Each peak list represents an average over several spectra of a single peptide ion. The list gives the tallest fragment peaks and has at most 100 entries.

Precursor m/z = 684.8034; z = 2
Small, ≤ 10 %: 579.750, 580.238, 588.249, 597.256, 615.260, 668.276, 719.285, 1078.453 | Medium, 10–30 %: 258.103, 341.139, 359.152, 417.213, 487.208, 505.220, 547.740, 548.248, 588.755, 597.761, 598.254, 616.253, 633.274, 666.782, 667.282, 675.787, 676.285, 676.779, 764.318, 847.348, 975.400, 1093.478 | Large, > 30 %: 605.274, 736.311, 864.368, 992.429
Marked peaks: 417.213 [y3], 548.248 [y4], 605.274 [y5], 736.311 [y6], 864.368 [y7], 992.429 [y8], 1093.478 [y9], 597.761 [y10^2], 505.220 [b5], 633.274 [b6], 764.318 [b7], 588.249 [y5-NH3], 719.285 [y6-NH3], 847.348 [y7-NH3], 975.400 [y8-NH3], 588.755 [y10-H2O^2], 258.103 [b3-H2O], 359.152 [b4-H2O], 487.208 [b5-H2O], 615.260 [b6-H2O], 616.253 [b6-NH3], 675.787 [precursor-H2O^2], 676.285 [precursor-NH3^2], 598.254 [y10^2+i], 676.779 [precursor-NH3^2+i]
First choice: SSTTQQMGMQNR - 0.99
Mods: none
Theoretical neutral mass: 1367.5922 Da
Matched intensity: 87%
Backbone bonds with an ion: 8 of 11
Stretches of unproven order: Q10-R12

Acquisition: Sample organism: Zea mays. MS2 fragmentation method: CID.